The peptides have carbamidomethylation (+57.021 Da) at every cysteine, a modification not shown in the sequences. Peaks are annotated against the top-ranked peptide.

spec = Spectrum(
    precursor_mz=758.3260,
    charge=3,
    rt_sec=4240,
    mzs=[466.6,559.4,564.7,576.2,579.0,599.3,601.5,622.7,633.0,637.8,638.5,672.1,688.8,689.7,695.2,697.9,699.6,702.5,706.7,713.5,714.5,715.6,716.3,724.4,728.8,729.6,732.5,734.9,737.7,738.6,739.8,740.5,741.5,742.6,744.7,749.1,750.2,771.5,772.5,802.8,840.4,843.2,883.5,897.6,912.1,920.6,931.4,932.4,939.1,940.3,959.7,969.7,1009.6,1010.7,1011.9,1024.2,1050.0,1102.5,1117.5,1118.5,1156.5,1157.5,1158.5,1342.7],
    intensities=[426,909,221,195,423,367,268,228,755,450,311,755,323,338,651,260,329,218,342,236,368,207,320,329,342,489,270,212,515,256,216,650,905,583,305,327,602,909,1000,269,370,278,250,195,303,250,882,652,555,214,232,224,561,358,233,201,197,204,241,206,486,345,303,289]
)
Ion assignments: 599.3 y4 | 714.5 y5 | 771.5 y6 | 931.4 y7 | 1117.5 y8 | 559.4 y8(2+) | 633.0 y9(2+) | 622.7 y14(3+) | 1009.6 b8 | 1156.5 b9 | 579.0 b9(2+) | 1342.7 b10 | 1050.0 b16(2+) | 959.7 b15-H2O(2+) | 672.1 b10(2+) or y15(3+) | 715.6 y5+i | 932.4 y7+i | 1010.7 b8+i | 1118.5 y8+i | 1157.5 b9+i
Peptide matches:
- M[Oxidation]LFSHDYVFWCGDFNYR [high]
Theoretical neutral mass: 2271.9506 Da; Precursor error: +2.4 ppm; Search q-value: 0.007; Order not shown by the fragments: M1-F3, S4-V8, F14-Y16

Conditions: The sample comes from Mus musculus. Experimental condition: run type: fraction series; material: brain; extract: whole proteome, in-gel tryptic digest; fraction: 3. The digestion used trypsin. How were the spectra acquired? On LTQ Orbitrap, using CID. Low-resolution MS/MS; allow 0.5 m/z on fragment masses.